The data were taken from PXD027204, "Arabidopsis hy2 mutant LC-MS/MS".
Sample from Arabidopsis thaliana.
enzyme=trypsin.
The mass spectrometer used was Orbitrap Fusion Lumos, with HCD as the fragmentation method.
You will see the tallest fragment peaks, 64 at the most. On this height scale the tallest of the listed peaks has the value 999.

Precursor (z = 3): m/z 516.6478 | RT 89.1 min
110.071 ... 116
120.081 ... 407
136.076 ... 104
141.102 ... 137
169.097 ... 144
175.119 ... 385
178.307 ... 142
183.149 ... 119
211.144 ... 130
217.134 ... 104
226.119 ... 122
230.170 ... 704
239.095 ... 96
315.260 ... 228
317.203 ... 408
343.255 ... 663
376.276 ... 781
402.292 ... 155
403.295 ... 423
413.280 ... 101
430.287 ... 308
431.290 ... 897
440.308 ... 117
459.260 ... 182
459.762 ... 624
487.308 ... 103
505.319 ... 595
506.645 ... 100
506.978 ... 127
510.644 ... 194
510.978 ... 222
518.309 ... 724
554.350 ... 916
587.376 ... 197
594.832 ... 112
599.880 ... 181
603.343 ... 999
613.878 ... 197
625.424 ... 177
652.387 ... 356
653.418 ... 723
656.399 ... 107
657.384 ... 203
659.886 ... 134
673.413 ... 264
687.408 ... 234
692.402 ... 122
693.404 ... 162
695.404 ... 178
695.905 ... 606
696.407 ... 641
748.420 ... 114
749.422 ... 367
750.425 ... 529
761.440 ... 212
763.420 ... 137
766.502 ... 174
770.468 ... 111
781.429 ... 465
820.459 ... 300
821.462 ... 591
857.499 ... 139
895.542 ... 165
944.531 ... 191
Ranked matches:
1. (+229.16)-LPFSSLRPVFR	99%
Share of listed intensity explained: 32%
Backbone bonds with an ion: 7 of 10
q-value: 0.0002
Precursor neutral mass: 1546.922 Da
Residues whose order the peaks leave open: L6-R7, P8-V9
Fragment matches: 175.119: y1, 518.309: y4, 603.343: y10^2, 343.255: b1, 440.308: b2, 587.376: b3, 761.440: b5, 613.878: b9^2, 687.408: b10^2, 657.384: y5-NH3, 770.468: y6-NH3, 857.499: y7-NH3, 944.531: y8-NH3, 594.832: y10-NH3^2, 656.399: b4-H2O, 315.260: a1, 510.644: precursor-H2O^3, 120.081: immonium F, 230.170: tag ion, 510.978: precursor-H2O^3 13C